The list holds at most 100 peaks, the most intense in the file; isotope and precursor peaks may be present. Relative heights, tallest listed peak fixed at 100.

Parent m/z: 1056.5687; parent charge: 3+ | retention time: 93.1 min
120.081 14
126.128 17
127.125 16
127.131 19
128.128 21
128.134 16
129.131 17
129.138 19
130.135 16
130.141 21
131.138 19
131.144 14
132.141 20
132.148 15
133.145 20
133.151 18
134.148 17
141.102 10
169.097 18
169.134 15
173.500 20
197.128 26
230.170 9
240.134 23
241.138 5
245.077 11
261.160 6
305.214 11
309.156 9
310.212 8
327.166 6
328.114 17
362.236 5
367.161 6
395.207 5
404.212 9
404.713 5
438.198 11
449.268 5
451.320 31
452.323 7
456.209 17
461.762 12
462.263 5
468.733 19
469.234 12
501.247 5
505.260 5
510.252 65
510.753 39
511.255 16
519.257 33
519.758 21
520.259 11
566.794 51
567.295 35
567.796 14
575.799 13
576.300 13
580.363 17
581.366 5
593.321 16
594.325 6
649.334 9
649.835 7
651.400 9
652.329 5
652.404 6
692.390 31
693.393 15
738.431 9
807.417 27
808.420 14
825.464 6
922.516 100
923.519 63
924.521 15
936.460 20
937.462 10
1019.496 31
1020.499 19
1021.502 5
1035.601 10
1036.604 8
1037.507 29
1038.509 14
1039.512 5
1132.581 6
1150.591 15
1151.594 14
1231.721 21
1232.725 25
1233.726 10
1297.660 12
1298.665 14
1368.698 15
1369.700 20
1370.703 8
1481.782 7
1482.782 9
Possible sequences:
  [+304.2071]-GSGSVDETLFALPAASEPVIPSSAEK[+304.2071] [0.99]
Mods: a TMTpro tag on the N-terminus and a TMTpro tag on K26; Monoisotopic mass: 3166.6895 Da; Explained intensity: 72%; Bonds covered: 19 of 25; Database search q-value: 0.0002; From protein: Reticulon-4 (Rtn4, Q9JK11); Species: Rattus norvegicus; Order not shown by the fragments: G3-S4, P13-E17, P18-V19
Interpreted peaks: 451.320 -> y1 | 580.363 -> y2 | 651.400 -> y3 | 738.431 -> y4 | 825.464 -> y5 | 922.516 -> y6 | 461.762 -> y6++ | 1035.601 -> y7 | 1231.721 -> y9 | 362.236 -> b1 | 449.268 -> b2 | 593.321 -> b4 | 692.390 -> b5 | 807.417 -> b6 | 936.460 -> b7 | 1037.507 -> b8 | 1150.591 -> b9 | 1297.660 -> b10 | 1368.698 -> b11 | 1481.782 -> b12 | 1019.496 -> b8-H2O | 1132.581 -> b9-H2O | 141.102 -> internal PA-CO | 169.097 -> internal PA | 169.134 -> internal PV-CO | 197.128 -> internal PV | 240.134 -> internal PAA | 245.077 -> internal DE | 261.160 -> internal LF | 310.212 -> internal PVI | 327.166 -> internal PAAS | 456.209 -> internal PAASE | 120.081 -> imm. F | 305.214 -> cleaved tag | 126.128 -> reporter | 127.125 -> reporter | 127.131 -> reporter | 128.128 -> reporter | 128.134 -> reporter | 129.131 -> reporter | 129.138 -> reporter | 130.135 -> reporter | 130.141 -> reporter | 131.138 -> reporter | 131.144 -> reporter | 132.141 -> reporter | 132.148 -> reporter | 133.145 -> reporter | 133.151 -> reporter | 134.148 -> reporter | 241.138 -> internal PAA 13C | 452.323 -> y1 13C | 462.263 -> y6++ 13C | 581.366 -> y2 13C | 594.325 -> b4 13C | 652.404 -> y3 13C | 693.393 -> b5 13C | 808.420 -> b6 13C | 923.519 -> y6 13C | 924.521 -> y6 13C2 | 937.462 -> b7 13C | 1020.499 -> b8-H2O 13C | 1021.502 -> b8-H2O 13C2 | 1036.604 -> y7 13C | 1038.509 -> b8 13C | 1039.512 -> b8 13C2 | 1151.594 -> b9 13C | 1232.725 -> y9 13C | 1233.726 -> y9 13C2 | 1298.665 -> b10 13C | 1369.700 -> b11 13C | 1370.703 -> b11 13C2 | 1482.782 -> b12 13C

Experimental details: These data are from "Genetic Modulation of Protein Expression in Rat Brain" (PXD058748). Sample from Rattus norvegicus. Sample conditions: material: whole brain. Digestion of the proteins employed trypsin. These are HCD spectra acquired on Orbitrap Fusion.